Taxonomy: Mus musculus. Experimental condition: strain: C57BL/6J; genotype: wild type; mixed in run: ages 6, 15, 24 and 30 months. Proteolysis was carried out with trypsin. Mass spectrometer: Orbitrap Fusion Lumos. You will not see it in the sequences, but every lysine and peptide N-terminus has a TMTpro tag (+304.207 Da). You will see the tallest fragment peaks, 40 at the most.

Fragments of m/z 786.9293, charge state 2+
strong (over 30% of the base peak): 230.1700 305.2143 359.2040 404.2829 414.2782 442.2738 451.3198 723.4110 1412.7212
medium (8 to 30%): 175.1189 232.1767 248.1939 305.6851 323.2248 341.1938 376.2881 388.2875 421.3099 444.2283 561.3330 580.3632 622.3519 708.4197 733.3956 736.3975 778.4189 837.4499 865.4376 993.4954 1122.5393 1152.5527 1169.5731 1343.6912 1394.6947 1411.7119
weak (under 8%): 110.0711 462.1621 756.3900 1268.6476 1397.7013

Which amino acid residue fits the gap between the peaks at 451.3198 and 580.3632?
Gap: 129.0434 | Match: glutamate (E) | Residue mass: 129.0426

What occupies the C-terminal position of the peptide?
K (lysine).

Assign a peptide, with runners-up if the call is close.
VW[Dioxidation]NEQEK
Match confidence: 90%

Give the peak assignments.
ion	m/z
cleaved tag	305.2143
a1	376.2881
b1	404.2829
y1	451.3198
internal W[Dioxidation]NE	462.1621
y2	580.3632
b2	622.3519
y3	708.4197
b3	736.3975
p-NH3 2+	778.4189
b4	865.4376
b5	993.4954
b6	1122.5393
y6-NH3	1152.5527
y6	1169.5731